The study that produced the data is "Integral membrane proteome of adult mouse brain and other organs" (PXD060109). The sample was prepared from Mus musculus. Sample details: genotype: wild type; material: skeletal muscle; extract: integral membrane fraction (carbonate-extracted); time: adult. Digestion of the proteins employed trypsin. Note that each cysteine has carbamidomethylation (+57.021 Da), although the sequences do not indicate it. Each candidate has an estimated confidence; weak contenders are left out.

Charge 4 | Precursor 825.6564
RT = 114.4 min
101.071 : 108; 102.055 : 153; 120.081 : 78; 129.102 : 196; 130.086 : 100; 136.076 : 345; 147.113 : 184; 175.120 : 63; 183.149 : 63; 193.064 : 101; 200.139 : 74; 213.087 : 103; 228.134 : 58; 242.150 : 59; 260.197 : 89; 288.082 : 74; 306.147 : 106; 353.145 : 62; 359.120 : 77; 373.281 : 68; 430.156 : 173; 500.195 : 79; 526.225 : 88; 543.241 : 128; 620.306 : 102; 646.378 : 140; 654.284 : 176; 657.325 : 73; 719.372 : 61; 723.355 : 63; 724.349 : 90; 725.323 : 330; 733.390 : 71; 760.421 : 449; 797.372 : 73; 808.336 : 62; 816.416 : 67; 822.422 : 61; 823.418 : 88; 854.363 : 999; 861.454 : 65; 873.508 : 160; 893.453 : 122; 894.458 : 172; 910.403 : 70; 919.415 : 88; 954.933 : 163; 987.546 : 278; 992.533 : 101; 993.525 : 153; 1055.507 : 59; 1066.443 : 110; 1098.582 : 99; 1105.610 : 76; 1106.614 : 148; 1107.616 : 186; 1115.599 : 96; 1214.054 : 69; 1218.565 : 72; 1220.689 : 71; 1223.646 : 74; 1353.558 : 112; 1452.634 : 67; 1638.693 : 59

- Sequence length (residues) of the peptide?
  Peptide length = 30 residues.

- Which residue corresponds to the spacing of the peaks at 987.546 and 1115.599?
  The two peaks differ by 128.053; this matches glutamine (Q), residue mass 128.059.

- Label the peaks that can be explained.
  y_1 147.113; y_2 260.197; y_3 373.281; y_6 646.378; y_7 760.421; y_8 873.508; y_9 987.546; y_10 1115.599; b_4 526.225; b_5 654.284; b_6 725.323; b_7 854.363; b_9 1066.443; b_12 1353.558; b_13 1452.634; b_15 1638.693; b_17^2+ 919.415; b_18^2+ 954.933; b_22^2+ 1214.054; y_1-H2O 129.102; y_1-NH3 130.086; y_10-NH3 1098.582; b_17-H2O^2+ 910.403; int KA 200.139; int PD 213.087; int NL 228.134; int LQ 242.150; int AAY 306.147; imm(Q) 101.071; imm(E) 102.055; imm(Y) 136.076

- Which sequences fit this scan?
  #1 [-17.0265]-QREEQAEPDGTEVADKAAYLQNLNSADLLK - 99%

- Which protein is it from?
  Myosin-1 (Myh1, Q5SX40), residues 371 to 400.

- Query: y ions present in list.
  y1, y2, y3, y6, y7, y8, y9 and y10.

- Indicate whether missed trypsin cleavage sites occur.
  No cut occurred after R2 and K16, so the count is 2.

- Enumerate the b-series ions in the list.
  b4, b5, b6, b7, b9, b12, b13, b15, b17, b18 and b22.